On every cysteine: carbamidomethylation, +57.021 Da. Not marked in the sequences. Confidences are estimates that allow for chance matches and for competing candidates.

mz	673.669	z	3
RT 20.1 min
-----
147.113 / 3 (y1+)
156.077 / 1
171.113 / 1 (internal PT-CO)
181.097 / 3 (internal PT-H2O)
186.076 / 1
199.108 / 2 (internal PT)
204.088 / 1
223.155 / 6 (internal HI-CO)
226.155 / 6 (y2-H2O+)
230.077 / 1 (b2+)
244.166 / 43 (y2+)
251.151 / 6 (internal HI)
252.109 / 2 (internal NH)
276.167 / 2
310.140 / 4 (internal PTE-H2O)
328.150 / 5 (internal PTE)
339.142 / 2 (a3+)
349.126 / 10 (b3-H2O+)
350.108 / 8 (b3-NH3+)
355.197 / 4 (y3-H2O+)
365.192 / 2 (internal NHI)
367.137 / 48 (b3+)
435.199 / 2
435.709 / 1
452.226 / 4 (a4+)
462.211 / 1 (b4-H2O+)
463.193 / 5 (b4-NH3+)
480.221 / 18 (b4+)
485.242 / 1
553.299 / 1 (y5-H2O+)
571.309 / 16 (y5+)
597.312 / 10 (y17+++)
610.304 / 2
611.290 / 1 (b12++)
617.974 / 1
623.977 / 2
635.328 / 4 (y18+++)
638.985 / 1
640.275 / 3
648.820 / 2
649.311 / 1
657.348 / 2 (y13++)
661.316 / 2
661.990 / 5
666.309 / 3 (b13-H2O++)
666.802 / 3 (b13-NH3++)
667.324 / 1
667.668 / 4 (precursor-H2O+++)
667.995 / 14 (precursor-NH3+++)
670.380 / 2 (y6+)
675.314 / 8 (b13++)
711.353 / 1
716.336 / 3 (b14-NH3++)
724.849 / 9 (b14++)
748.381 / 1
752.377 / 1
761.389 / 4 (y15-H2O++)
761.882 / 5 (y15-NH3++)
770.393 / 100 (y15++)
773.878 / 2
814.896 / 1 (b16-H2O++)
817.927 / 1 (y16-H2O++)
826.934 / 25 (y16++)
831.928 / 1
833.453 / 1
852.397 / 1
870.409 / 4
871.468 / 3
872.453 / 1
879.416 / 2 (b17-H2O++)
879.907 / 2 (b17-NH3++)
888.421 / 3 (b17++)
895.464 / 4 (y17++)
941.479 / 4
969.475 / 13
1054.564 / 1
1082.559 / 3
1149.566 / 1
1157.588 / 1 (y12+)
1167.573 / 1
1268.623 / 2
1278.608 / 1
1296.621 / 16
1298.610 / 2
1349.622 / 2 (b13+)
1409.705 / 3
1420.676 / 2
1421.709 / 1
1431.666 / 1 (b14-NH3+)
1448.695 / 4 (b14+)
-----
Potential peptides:
- DNHIPERAGSGSQVPTEPK - 99%
PTMs: none; Explained intensity: 81%; Backbone bonds with an ion: 11 of 18; From protein: Syndecan-4 (SDC4, P31431); Order not shown by the fragments: P5-E6, A8-S12, P15-E17

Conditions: Derived from Homo sapiens. Recorded for this sample: material: breast milk. Peptide fragmentation: HCD.